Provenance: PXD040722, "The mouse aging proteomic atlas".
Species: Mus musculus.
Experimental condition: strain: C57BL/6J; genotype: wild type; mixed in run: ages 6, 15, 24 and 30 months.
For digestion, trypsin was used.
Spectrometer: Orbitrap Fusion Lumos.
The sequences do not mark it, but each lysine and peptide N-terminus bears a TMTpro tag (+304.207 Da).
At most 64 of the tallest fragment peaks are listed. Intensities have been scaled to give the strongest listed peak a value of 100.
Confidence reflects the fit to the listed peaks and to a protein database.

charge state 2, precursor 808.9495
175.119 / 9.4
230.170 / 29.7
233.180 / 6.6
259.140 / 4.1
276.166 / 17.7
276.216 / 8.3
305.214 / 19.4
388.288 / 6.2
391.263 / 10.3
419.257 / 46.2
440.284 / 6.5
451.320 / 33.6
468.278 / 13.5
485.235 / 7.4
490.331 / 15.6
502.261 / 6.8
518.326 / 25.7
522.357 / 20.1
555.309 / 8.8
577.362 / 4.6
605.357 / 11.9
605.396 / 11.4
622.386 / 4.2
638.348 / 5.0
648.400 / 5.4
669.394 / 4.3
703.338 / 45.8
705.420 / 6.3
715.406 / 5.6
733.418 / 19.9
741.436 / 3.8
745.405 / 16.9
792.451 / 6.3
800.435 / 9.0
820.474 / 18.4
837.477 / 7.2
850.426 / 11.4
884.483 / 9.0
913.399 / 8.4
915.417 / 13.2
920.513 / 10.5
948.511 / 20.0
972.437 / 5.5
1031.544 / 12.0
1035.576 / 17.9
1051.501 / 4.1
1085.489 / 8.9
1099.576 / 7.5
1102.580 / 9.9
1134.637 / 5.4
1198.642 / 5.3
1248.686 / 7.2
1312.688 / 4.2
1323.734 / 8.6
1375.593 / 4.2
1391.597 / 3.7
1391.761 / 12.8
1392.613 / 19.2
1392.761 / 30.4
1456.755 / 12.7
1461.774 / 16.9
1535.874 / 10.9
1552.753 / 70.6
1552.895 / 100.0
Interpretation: NVSQSQM[Oxidation]AK
Estimated confidence: secure
Not ruled out: none found
Modifications: oxidation on M7 | Formula: C55[13C]14H119N15[15N]4O22S | Monoisotopic mass: 1615.8849 Da | Matched intensity: 37% | Bonds covered: 7 of 8 | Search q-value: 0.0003
Peak labels: 305.214: cleaved tag, 391.263: a1, 419.257: b1, 451.320: y1, 490.331: a2, 518.326: b2, 522.357: y2, 577.362: a3, 605.357: b3, 605.396: y3-CH4SO, 669.394: y3, 705.420: a4, 715.406: b4-H2O, 733.418: b4, 800.435: precursor-NH3(2+), 884.483: y5, 920.513: a6, 948.511: b6, 1031.544: b7-CH4SO, 1035.576: y7-CH4SO, 1099.576: y7, 1102.580: b8-CH4SO, 1134.637: y8-CH4SO, 1198.642: y8